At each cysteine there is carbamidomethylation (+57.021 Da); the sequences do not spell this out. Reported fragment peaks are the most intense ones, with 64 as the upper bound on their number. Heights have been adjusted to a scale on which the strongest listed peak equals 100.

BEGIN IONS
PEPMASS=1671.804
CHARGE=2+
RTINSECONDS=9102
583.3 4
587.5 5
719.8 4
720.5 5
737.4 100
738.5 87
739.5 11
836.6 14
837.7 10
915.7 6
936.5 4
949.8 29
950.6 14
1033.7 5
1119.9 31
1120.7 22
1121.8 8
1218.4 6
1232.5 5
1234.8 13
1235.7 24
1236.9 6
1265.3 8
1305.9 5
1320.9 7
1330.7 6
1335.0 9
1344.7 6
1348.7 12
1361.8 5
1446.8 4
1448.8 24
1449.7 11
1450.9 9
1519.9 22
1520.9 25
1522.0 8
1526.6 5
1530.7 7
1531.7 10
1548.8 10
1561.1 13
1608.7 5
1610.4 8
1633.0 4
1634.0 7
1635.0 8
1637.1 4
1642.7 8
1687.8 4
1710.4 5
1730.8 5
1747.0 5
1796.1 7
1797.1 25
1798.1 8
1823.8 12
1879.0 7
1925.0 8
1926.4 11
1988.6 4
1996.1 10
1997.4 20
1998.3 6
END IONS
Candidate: WIDSSEVTDENAAEYLADVDGILVPGGFGFR, 0.90
Molecular formula: C150H220N36O51; Intensity explained: 47%; Bonds covered: 13 of 30; Protein match: CTP synthase (pyrG, A6QIX1); Location: 329-359; Species: Staphylococcus aureus; Observed mass: 3341.593 Da
Peak labels: 583.3 y5+, 737.4 y7+, 836.6 y8+, 949.8 y9+, 1119.9 y11+, 1234.8 y12+, 1448.8 y14+, 1519.9 y15+, 1633.0 y16+, 1796.1 y17+, 1925.0 y18+, 1996.1 y19+, 1033.7 b9+, 1823.8 b16+, 720.5 y7-NH3+, 1330.7 b12-NH3+, 1530.7 b14-NH3+, 950.6 y9+ M+1, 1120.7 y11+ M+1, 1449.7 y14+ M+1, 1520.9 y15+ M+1

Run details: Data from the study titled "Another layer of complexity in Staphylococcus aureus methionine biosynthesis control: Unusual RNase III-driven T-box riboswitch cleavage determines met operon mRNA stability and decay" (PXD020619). The sample originates from Staphylococcus aureus subsp. aureus str. Newman. Proteolysis was carried out with trypsin. The experiment used CID for fragmentation. The fragment scans are low resolution (about ±0.5 m/z).